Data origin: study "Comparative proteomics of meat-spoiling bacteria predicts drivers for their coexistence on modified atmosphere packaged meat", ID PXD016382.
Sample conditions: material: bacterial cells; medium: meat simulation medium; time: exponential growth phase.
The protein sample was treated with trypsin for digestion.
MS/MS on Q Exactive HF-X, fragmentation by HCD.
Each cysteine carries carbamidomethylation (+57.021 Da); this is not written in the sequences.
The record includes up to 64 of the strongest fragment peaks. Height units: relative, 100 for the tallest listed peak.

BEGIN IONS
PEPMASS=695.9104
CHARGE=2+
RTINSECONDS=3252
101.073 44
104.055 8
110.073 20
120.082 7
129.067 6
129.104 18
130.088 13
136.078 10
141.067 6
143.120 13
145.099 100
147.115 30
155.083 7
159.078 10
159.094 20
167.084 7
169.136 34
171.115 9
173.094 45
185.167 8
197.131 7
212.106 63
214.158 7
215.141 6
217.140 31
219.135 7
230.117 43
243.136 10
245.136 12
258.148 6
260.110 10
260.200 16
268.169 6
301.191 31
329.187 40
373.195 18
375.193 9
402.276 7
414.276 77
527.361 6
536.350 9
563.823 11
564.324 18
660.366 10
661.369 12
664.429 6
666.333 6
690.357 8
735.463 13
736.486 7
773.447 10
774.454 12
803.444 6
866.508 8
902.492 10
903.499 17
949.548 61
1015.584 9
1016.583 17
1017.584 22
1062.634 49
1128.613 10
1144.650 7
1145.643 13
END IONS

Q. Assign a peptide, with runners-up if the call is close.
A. ASAVIGQDIYLLK
Conf.: firm
Also possible: none found

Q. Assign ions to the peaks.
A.
  147.12 y1
  260.20 y2
  536.35 y4
  949.55 y8
  1062.63 y9
  159.08 b2
  230.12 b3
  329.19 b4
  129.10 y1-H2O
  130.09 y1-NH3
  141.07 b2-H2O
  212.11 b3-H2O
  301.19 a4
  258.15 internal SAV
  101.07 Q immonium
  136.08 Y immonium
Apparently also in the isolation window: LMQLEIEEAALK (2+, m/z 694.39): b2 245.14, b3 373.20, y4 402.28, y6 660.37, y7 773.45, y8 902.49, y9 1015.58